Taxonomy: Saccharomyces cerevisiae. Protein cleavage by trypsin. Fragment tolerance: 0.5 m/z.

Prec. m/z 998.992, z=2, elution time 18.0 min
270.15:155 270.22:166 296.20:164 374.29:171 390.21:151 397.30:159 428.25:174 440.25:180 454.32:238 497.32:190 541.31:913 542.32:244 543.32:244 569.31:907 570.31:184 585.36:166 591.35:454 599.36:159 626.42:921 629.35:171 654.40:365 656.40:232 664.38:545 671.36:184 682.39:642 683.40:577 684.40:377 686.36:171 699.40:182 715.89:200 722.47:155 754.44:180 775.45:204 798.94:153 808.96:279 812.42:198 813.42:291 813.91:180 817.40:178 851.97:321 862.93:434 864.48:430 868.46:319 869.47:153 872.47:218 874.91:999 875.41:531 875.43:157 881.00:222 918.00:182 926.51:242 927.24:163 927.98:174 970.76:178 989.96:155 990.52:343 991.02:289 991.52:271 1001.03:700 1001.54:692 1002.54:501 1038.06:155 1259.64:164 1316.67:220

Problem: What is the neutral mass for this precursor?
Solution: That works out to 1995.969 Da: (m/z − 1.00728) × 2.

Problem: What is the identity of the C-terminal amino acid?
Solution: Lysine, i.e. K.

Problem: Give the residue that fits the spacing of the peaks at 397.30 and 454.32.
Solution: That is a gap of 57.02, so it matches glycine (G) (residue mass 57.02).

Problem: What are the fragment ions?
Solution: 397.30 (y3), 454.32 (y4), 775.45 (y7), 1001.54 (y9), 864.48 (y15²⁺), 970.76 (y17²⁺), 270.22 (b3), 569.31 (b5), 682.39 (b6), 868.46 (b8), 664.38 (b6-H2O), 428.25 (a4), 541.31 (a5), 654.40 (a6), 989.96 (precursor-H2O²⁺), 570.31 (b5 isotope), 869.47 (b8 isotope), 1002.54 (y9 isotope)

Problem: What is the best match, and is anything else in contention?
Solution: GPDWLLGEQPEYGTGHIK - firm

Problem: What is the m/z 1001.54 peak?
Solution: The ion at m/z 1001.54 is y9, corresponding to the last 9 residues (PEYGTGHIK), charge 1+.

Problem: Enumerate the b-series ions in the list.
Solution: b3, b5, b6 and b8.

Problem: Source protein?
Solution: Vacuolar protein sorting-associated protein 62 (VPS62, P53285), residues 167 to 184.

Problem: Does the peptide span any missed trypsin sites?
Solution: No, none.